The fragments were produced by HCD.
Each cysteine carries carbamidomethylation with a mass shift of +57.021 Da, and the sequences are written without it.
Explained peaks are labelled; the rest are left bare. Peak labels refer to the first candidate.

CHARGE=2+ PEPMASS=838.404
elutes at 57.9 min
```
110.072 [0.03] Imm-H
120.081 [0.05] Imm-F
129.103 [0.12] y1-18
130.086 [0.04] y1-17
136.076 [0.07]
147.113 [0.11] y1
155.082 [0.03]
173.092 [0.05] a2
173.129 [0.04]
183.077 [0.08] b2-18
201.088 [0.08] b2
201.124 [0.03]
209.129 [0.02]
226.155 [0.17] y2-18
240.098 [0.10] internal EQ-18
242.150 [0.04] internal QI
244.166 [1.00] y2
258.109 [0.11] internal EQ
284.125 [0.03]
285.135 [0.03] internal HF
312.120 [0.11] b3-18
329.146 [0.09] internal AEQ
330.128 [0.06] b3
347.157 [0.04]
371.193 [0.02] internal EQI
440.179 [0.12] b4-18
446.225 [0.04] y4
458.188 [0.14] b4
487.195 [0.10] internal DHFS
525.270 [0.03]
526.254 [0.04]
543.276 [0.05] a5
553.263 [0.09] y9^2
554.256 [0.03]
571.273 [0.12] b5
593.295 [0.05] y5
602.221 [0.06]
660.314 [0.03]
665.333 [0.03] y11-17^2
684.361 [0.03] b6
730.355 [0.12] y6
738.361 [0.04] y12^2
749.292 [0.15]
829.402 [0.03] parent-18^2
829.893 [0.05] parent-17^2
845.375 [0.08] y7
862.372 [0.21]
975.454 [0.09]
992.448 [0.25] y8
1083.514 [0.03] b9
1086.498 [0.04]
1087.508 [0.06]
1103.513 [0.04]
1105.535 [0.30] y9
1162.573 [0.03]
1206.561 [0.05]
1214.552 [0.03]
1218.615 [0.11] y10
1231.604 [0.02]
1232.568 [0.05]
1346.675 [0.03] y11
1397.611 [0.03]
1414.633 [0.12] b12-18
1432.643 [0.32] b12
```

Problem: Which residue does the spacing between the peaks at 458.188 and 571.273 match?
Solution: Measured gap 113.085 versus residue mass 113.084: a match to leucine or isoleucine (L/I).

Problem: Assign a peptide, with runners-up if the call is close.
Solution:
1. EAEQIIFDHFSDPK [0.99]

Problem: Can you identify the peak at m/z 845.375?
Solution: The ion y7 gives the peak at m/z 845.375; it corresponds to the last 7 residues (DHFSDPK), charge 1+.